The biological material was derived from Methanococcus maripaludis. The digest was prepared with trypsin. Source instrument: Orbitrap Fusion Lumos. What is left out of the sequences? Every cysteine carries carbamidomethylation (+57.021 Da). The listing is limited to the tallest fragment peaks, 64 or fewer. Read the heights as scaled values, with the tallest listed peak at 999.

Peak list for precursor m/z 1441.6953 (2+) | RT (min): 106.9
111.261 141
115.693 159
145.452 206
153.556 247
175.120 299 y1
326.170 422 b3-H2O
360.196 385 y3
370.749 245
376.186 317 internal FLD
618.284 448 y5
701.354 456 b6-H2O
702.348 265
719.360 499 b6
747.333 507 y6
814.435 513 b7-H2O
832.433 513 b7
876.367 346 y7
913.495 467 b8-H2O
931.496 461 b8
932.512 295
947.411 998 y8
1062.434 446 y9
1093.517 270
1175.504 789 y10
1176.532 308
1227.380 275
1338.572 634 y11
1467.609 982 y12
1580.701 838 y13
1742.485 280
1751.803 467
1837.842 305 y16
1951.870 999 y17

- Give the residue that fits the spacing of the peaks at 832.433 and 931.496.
  Delta = 99.063; match: valine (V) (residue mass 99.068).

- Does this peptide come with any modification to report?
  No.

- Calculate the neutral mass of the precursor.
  By the relation M = (m/z − 1.00728) × 2, M is 2881.376 Da.

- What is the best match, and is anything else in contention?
  ELTFLDLVNSGIIEYLDAEEEENAR
Chance of being right: 0.99

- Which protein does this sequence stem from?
  DNA-directed RNA polymerase subunit beta (rpoB_1, A0A2L1CBX1), residues 86 to 110 (other genes whose proteins hold it: 3).

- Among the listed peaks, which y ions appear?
  y1, y3, y5, y6, y7, y8, y9, y10, y11, y12, y13, y16 and y17.

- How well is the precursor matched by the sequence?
  Calculated m/z 1441.7007 implies an error of -3.8 ppm.

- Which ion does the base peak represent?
  The annotation at m/z 1951.870 is y17, which stands for the last 17 residues (NSGIIEYLDAEEEENAR), charge 1+.